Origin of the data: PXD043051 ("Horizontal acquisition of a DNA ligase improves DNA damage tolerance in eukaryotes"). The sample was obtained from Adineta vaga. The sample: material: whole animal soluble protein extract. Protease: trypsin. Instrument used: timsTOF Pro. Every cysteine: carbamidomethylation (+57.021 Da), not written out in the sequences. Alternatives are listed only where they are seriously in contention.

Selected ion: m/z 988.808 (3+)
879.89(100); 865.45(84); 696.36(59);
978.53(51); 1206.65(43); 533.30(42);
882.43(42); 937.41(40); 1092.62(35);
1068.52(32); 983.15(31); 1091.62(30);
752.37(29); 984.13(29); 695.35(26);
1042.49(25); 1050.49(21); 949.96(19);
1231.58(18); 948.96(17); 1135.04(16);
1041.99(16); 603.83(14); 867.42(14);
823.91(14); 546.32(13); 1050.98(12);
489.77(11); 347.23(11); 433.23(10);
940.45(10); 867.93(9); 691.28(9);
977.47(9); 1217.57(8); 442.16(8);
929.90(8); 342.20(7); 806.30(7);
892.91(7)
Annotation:
| m/z | ion |
|---|---|
| 342.20 | internal LID |
| 347.23 | y3 |
| 433.23 | b9++ |
| 442.16 | internal DPND |
| 489.77 | b10++ |
| 533.30 | y5 |
| 546.32 | b11++ |
| 603.83 | b12++ |
| 695.35 | b7 |
| 696.36 | y6 |
| 752.37 | b8 |
| 823.91 | b16++ |
| 865.45 | b9 |
| 867.42 | b17++ |
| 879.89 | y14++ |
| 882.43 | y7 |
| 937.41 | y15++ |
| 940.45 | b18-NH3++ |
| 948.96 | b18++ |
| 978.53 | b10 |
| 983.15 | prec-NH3+++ |
| 1041.99 | b19++ |
| 1042.49 | b19++ isotope |
| 1050.49 | y17++ |
| 1068.52 | y8 |
| 1091.62 | b11 |
| 1092.62 | b11 isotope |
| 1135.04 | b20++ |
| 1206.65 | b12 |
| 1231.58 | y9 |
Sequence: SIQSHAAGILIDPNDNSYWWYGESLK - secure, 99%
Modifications: none | Bonds covered: 13 of 25 | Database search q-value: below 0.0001 | Precursor neutral mass: 2963.402 Da | Residues whose order the peaks leave open: S1-A7, P13-N16, G22-E23, S24-K26